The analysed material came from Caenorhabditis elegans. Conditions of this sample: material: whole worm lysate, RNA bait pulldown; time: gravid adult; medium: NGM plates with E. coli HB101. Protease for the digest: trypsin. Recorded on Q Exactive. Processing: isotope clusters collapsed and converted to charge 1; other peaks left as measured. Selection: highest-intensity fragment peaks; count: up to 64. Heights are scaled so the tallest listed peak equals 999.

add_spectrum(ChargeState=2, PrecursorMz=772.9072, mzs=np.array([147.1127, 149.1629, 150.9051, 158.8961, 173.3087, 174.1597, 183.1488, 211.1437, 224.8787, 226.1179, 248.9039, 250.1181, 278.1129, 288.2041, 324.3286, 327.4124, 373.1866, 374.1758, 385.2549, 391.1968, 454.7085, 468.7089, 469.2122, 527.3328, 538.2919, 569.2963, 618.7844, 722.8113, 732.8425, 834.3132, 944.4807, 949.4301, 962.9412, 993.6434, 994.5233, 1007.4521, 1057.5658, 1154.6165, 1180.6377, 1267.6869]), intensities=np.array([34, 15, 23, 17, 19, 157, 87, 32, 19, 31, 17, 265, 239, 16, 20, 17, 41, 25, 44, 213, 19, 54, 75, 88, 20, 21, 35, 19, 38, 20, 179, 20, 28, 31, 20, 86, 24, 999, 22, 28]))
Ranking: {"NYLPLSNTDAAPIR": "99%"}
Elemental formula: C68H109N19O22
Calculated mass: 1543.7995 Da
Precursor mass error: +0.3 ppm
Explained intensity: 73%
Cleavages seen: 7 of 13
Protein: Propionyl-CoA carboxylase beta chain, mitochondrial (pccb-1, Q20676)
Position in protein: 272-285
Taxon: Caenorhabditis elegans
Peptide ends: one end was not made by the enzyme
Residues whose order the peaks leave open: N1-Y2, S6-D9, I13-R14
What each peak is:
288.2041,y2
385.2549,y3
527.3328,y5
944.4807,y9
1057.5658,y10
1154.6165,y11
1267.6869,y12
278.1129,b2
391.1968,b3
569.2963,y11-NH3^2+
373.1866,b3-H2O
374.1758,b3-NH3
250.1181,a2
183.1488,int LP-CO
211.1437,int LP